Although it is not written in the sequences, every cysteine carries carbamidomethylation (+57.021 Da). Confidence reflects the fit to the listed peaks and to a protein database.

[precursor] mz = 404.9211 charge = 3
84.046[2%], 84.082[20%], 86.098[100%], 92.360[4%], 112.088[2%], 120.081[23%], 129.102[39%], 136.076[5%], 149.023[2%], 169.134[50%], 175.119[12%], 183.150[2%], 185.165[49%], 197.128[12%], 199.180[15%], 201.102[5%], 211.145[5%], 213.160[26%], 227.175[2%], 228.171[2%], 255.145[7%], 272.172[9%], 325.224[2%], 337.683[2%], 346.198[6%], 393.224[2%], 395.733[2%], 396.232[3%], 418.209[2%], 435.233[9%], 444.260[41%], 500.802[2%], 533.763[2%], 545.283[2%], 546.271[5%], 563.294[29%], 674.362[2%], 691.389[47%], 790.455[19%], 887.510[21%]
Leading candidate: VLIPVKQYPR
Confidence: near certain
Alternatives: nothing close
Mods: none
Molecular formula: C58H97N15O13
Calculated mass: 1211.7390 Da
Mass error: +2.0 ppm
Matched intensity: 87%
Bond coverage: 8 of 9
Residues the ladder does not order: V1-L2
Fragment assignments: 175.119 = y1; 272.172 = y2; 435.233 = y3; 563.294 = y4; 691.389 = y5; 346.198 = y5^2+; 790.455 = y6; 395.733 = y6^2+; 887.510 = y7; 444.260 = y7^2+; 500.802 = y8^2+; 213.160 = b2; 255.145 = y2-17; 418.209 = y3-17; 545.283 = y4-18; 546.271 = y4-17; 674.362 = y5-17; 337.683 = y5-17^2+; 185.165 = a2; 169.134 = PV-28 internal; 183.150 = IP-28 internal; 197.128 = PV internal; 199.180 = LI-28 internal; 211.145 = IP internal; 227.175 = LI internal; 228.171 = VK internal; 325.224 = PVK internal; 84.046 = Q-17 immonium; 84.082 = K-17 immonium; 86.098 = L/I immonium; 112.088 = R-17 immonium; 136.076 = Y immonium

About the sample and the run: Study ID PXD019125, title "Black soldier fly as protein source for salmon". The specimen is from Salmo salar. Enzyme: trypsin. The peptide ions were fragmented by HCD; the mass spectrometer was Q Exactive.